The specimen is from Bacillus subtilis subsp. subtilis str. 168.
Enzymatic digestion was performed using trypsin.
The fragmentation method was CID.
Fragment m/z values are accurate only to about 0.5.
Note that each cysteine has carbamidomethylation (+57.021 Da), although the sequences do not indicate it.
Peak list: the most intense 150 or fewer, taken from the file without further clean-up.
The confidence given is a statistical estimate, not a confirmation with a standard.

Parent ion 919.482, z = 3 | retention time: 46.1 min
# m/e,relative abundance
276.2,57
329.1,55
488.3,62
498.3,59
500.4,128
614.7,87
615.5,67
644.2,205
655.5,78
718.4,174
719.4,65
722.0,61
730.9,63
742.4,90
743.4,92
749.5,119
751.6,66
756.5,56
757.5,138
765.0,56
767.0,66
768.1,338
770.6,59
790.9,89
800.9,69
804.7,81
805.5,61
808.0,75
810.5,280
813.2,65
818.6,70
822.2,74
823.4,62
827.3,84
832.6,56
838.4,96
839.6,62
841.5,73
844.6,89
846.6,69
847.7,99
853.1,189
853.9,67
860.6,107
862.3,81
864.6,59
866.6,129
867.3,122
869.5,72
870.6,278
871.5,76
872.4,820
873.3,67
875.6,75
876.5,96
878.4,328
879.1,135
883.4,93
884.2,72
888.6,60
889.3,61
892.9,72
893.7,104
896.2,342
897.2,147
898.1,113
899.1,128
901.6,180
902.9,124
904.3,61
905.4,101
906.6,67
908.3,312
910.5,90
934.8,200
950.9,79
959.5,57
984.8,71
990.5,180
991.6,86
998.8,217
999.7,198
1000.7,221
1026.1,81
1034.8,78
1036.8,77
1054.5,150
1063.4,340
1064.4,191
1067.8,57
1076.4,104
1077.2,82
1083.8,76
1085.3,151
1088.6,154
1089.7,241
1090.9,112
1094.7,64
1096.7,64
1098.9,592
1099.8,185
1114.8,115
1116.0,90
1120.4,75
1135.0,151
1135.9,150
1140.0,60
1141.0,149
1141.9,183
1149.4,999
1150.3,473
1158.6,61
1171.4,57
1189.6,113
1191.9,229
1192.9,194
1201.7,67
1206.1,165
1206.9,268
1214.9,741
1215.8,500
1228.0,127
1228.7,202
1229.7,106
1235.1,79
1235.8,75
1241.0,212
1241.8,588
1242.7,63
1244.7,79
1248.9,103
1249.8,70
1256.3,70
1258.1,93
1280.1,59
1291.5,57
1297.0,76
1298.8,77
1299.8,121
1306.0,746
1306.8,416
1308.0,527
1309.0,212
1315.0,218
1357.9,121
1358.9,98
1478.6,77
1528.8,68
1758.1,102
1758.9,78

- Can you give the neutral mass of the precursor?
  The expression (m/z − 1.00728) × 3 evaluates to 2755.424 Da.

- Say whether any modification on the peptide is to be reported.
  No.

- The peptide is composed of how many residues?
  24 residues in total.

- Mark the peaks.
  y2 at 276.2, b4 at 329.1, y4 at 488.3, y8^2+ at 500.4, b12^2+ or y5 at 644.2, y6 at 757.5, b14^2+ at 765.0, y7 at 870.6, y7 isotope at 871.5, y22^3+ or b9-17 at 872.4, y14^2+ at 878.4, b9 at 889.3, y23^3+ at 896.2, y15^2+ at 934.8, y16^2+ at 998.8, b18^2+ at 1000.7, y17^2+ at 1063.4, y9-18 at 1096.7, y18^2+ at 1098.9, y9 at 1114.8, b20^2+ at 1135.0, y19^2+ at 1149.4, b11 at 1158.6, b21^2+ at 1191.9, y20^2+ at 1214.9, y10 at 1228.7, y10 isotope at 1229.7, b22^2+ at 1241.0, b23^2+ at 1306.0, y22^2+ at 1308.0, y11 at 1357.9, y11 isotope at 1358.9, b14 at 1528.8

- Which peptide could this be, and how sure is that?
  1. AAGEMTAEQLRQIENDEIIRIVEK | very high

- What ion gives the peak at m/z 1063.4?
  The m/z 1063.4 peak is y17^2+, meaning the last 17 residues (EQLRQIENDEIIRIVEK), charge 2+.

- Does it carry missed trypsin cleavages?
  The missed-cleavage count is 2, with no cut after R11 and R20.

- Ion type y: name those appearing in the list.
  y2, y4, y6, y7, y8, y9, y10, y11, y14, y15, y16, y17, y18, y19, y20, y22 and y23.